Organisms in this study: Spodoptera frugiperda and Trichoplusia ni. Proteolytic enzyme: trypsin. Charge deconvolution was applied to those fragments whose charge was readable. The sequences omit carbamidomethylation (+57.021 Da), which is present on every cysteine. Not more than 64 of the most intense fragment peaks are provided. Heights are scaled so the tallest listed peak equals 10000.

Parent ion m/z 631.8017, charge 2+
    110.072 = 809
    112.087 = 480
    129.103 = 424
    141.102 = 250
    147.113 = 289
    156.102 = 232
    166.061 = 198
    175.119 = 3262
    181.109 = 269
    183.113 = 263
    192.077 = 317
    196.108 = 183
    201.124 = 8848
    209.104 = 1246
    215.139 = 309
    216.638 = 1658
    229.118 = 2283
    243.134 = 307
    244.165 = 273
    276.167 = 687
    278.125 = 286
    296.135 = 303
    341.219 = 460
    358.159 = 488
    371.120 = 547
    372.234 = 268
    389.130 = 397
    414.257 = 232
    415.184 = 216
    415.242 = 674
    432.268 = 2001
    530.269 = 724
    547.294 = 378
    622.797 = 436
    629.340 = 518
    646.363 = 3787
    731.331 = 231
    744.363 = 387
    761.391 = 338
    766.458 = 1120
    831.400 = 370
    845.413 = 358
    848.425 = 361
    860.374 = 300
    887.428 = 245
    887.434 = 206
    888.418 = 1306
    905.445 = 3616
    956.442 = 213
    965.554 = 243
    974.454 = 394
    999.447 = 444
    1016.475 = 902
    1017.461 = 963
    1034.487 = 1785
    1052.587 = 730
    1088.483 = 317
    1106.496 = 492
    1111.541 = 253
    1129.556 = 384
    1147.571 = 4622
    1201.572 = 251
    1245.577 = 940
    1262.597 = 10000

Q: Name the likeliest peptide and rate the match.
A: DIEGSDVDTRR - near certain

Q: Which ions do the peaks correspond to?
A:
- imm. R-NH3, 112.087
- y1, 175.119
- a2, 201.124
- internal IE-CO, 215.139
- b2, 229.118
- internal IE, 243.134
- b3, 358.159
- internal EGSD, 389.130
- y3-H2O, 414.257
- b4, 415.184
- y3-NH3, 415.242
- y3, 432.268
- y4-NH3, 530.269
- y4, 547.294
- parent-H2O^2, 622.797
- y5-NH3, 629.340
- y5, 646.363
- y6-NH3, 744.363
- y6, 761.391
- y7-NH3, 831.400
- y7, 848.425
- y8-H2O, 887.434
- y8-NH3, 888.418
- y8, 905.445
- y9-H2O, 1016.475
- y9-NH3, 1017.461
- y9, 1034.487
- b10, 1088.483
- y10-H2O, 1129.556
- y10, 1147.571
- parent, 1262.597

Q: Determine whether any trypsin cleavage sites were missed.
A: Cleavage did not occur after R10; the total is 1.